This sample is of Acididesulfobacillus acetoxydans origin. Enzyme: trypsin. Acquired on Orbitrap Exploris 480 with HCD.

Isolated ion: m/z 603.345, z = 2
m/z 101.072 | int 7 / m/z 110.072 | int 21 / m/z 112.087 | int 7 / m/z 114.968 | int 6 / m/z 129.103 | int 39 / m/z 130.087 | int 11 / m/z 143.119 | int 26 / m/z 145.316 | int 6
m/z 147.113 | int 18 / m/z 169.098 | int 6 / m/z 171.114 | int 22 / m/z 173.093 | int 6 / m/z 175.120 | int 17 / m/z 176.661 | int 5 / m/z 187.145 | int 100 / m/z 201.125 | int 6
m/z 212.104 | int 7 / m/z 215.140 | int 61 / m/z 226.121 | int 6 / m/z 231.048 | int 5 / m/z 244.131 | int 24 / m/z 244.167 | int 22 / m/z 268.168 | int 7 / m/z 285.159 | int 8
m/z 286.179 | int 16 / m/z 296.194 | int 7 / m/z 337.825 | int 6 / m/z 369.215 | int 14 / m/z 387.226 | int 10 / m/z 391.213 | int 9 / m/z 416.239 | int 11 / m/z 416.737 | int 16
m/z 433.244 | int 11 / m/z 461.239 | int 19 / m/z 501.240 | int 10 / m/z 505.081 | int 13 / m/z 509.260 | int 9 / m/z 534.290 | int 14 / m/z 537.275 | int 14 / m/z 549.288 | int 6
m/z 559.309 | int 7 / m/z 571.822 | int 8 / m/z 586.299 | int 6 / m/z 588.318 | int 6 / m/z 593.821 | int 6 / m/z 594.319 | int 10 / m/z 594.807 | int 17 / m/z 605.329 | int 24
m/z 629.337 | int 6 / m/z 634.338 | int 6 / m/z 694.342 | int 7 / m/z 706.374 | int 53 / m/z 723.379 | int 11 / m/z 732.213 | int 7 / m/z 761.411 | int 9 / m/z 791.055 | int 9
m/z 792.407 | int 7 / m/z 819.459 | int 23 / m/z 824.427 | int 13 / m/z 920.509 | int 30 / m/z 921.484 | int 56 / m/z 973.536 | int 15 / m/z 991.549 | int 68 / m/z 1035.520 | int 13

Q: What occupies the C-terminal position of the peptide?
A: K = lysine.

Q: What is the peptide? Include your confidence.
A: TLATLTATGQTK 0.99

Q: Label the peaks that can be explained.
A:
- 147.11: y1
- 433.24: y4
- 534.29: y5
- 605.33: y6
- 706.37: y7
- 819.46: y8
- 920.51: y9
- 991.55: y10
- 215.14: b2
- 286.18: b3
- 387.23: b4
- 129.10: y1-H2O
- 130.09: y1-NH3
- 973.54: y10-H2O
- 268.17: b3-H2O
- 369.22: b4-H2O
- 187.15: a2
- 173.09: int AT
- 101.07: imm(Q)
Likely co-fragmented peptide: AVNPTSVMGTTK, 2+, precursor 603.32. Ions: b2 171.11, b3 285.16, y5 537.28, y7 723.38, y8 824.43, y10 1035.52